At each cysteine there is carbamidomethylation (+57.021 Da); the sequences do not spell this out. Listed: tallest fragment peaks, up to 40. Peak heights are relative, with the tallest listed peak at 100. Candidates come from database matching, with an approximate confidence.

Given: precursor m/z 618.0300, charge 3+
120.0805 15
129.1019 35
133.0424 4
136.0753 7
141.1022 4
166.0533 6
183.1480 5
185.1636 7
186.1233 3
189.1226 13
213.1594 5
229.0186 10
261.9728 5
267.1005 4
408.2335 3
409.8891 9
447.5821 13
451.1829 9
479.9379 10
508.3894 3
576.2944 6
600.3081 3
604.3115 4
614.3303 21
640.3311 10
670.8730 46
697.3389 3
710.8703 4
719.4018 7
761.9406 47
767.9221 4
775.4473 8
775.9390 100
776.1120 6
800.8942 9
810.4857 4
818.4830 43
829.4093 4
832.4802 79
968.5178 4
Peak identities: y2 +VA = 189.1226 | b11²⁺ = 614.3303 | b12²⁺ +L = 670.8730 | b13²⁺ +P = 719.4018 | b14²⁺ +I = 775.9390 | b15²⁺ +L = 832.4802 | internal LV-CO = 185.1636 | internal LV = 213.1594
Sequence: KVRTASGQRQDLPILVA
Certainty: 0.90
Runners-up: none
Mods: none
Formula: C80H142N26O24
Theoretical neutral mass: 1851.0690 Da
Source protein: Neurocan core protein (NCAN, O14594)
Position in protein: 80-96
Species: Homo sapiens
Neutral mass: 1851.068 Da
Stretches of unproven order: K1-D11, V16-A17

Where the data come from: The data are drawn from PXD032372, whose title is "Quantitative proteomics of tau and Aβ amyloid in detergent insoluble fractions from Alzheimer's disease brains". The sample was prepared from Homo sapiens. The sample: material: frontal cortex; clinical group: Alzheimer's disease. Digestion of the proteins employed Lys-N. Setup: Orbitrap Eclipse, HCD.